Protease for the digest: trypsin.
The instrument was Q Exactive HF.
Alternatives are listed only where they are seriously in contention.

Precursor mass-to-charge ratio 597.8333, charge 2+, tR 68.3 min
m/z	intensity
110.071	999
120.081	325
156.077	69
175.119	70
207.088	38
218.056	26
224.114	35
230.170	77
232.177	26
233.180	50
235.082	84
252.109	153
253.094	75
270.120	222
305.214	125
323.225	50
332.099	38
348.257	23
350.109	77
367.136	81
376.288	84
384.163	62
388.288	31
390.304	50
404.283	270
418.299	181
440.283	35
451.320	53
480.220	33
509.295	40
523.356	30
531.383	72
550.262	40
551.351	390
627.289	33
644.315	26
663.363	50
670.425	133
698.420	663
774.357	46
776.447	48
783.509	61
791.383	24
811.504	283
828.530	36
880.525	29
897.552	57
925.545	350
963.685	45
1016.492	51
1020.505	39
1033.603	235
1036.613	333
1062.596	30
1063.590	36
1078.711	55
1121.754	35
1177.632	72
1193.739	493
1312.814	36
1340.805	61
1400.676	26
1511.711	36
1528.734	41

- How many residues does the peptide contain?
  7 amino acid residues.

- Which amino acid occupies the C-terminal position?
  That is asparagine (N).

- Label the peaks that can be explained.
  270.120 y2 +HN
384.163 y3 +N
644.315 y5 +FI
791.383 y6 +F
404.283 b1 +(+304.21)-V
551.351 b2 +F
698.420 b3 +F
811.504 b4 +I
925.545 b5 +N
1062.596 b6 +H
252.109 y2-18
253.094 y2-17
367.136 y3-17
480.220 y4-17
627.289 y5-17
774.357 y6-17
376.288 a1
523.356 a2
670.425 a3
783.509 a4
897.552 a5
110.071 immonium H
120.081 immonium F
305.214 intact tag

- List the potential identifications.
  (+304.21)-VFFINHN
Assignment confidence: 0.99

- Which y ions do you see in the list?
  y2, y3, y5 and y6.

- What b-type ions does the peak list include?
  b1, b2, b3, b4, b5 and b6.

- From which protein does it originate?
  E3 ubiquitin-protein ligase NEDD4 (Nedd4, Q62940), residues 475 to 481; it is shared, with other genes numbering 1.